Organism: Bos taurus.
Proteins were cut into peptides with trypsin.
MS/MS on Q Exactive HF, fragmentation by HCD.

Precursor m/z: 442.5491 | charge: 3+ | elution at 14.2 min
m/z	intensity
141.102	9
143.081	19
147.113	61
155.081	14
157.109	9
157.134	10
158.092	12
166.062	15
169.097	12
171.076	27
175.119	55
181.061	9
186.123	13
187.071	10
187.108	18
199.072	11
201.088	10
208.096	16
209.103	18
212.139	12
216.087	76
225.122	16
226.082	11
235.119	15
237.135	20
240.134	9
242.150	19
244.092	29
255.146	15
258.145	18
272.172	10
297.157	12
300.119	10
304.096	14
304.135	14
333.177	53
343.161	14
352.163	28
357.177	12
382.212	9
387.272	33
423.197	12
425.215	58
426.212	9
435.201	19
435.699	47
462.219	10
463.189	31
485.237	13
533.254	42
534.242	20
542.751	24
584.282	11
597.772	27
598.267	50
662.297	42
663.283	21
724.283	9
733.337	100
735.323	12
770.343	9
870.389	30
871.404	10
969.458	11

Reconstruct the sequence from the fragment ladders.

Neutral precursor mass: 1324.625 Da, from m/z 442.5491 at charge 3+.

Beginning at water plus a proton (19.018), read the y ions from the C-terminus:
y1 147.113: +128.095 = K
y? 333.177: +186.064 = a gap consistent with W, or A + D, or E + G
y? 462.219: +129.042 = E
y? 533.254: +71.035 = A
y? 662.297: +129.043 = E
y? 733.337: +71.040 = A
y? 870.389: +137.052 = H
y? 969.458: +99.069 = V
Going from the last y ion to the whole peptide (MH+): 356.17 = an unread stretch

For the b series, read from the N-terminus and start from a proton (1.007):
b2 242.150: +241.143 = a gap consistent with L/I + Q
b3 357.177: +115.027 = D

These singly charged ions give only part of the sequence: (241.143 Da)DVHAEAE(186.064 Da)K.

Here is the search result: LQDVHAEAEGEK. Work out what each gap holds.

Gap 241.143 -> LQ (241.143)
Gap 186.064 -> GE (186.064)
Calculated mass 1324.626 Da; observed 1324.625 Da.

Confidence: high
Marked peaks:
| m/z | ion |
|---|---|
| 147.113 | y1 |
| 187.071 | internal EG |
| 201.088 | internal AE |
| 209.103 | internal HA |
| 225.122 | b2-NH3 |
| 237.135 | internal VH |
| 242.150 | b2 |
| 244.092 | internal QD |
| 258.145 | y2-H2O |
| 297.157 | b5²⁺ |
| 333.177 | y3 |
| 343.161 | internal QDV |
| 352.163 | internal DVH |
| 357.177 | b3 |
| 423.197 | internal DVHA |
| 435.699 | y8²⁺ |
| 462.219 | y4 |
| 485.237 | y9²⁺ |
| 533.254 | y5 |
| 534.242 | y10-NH3²⁺ |
| 542.751 | y10²⁺ |
| 597.772 | y11-H2O²⁺ |
| 598.267 | y11-NH3²⁺ |
| 662.297 | y6 |
| 733.337 | y7 |
| 870.389 | y8 |
| 969.458 | y9 |